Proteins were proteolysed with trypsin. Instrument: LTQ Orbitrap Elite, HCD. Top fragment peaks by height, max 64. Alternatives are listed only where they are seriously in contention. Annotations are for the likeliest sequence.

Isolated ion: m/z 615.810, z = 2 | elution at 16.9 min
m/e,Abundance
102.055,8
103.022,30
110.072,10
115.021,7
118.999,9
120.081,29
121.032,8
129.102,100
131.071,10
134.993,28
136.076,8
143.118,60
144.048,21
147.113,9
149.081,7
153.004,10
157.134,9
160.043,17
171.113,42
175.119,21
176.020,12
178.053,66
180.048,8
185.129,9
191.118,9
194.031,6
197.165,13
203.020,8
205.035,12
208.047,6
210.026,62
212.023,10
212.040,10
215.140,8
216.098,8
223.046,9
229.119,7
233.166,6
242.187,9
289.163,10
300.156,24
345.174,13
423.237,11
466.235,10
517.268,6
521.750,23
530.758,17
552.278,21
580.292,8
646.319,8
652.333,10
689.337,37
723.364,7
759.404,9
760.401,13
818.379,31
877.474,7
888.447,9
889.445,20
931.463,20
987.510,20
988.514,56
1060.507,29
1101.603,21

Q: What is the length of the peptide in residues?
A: Length: 10 residues.

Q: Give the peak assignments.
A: y1 (175.12), y3 (423.24), y4 (552.28), y5 (689.34), y5++ (345.17), y6 (818.38), y7 (931.46), y7++ (466.24), y8 (1060.51), y8++ (530.76), y9++ (580.29), b2 (171.11), b3 (300.16), y8-H2O++ (521.75), a2 (143.12), immonium E (102.06), immonium H (110.07), immonium F (120.08)

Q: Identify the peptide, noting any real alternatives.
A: AVELEHETFR, 0.99

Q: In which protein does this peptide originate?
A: ATP-dependent DNA helicase Q5 (RECQL5, O94762), residues 580 to 589.

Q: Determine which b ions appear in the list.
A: b2 and b3.

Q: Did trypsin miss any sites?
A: Count: 0.

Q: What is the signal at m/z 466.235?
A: m/z 466.235 is due to y7++, that is, the last 7 residues (LEHETFR), charge 2+.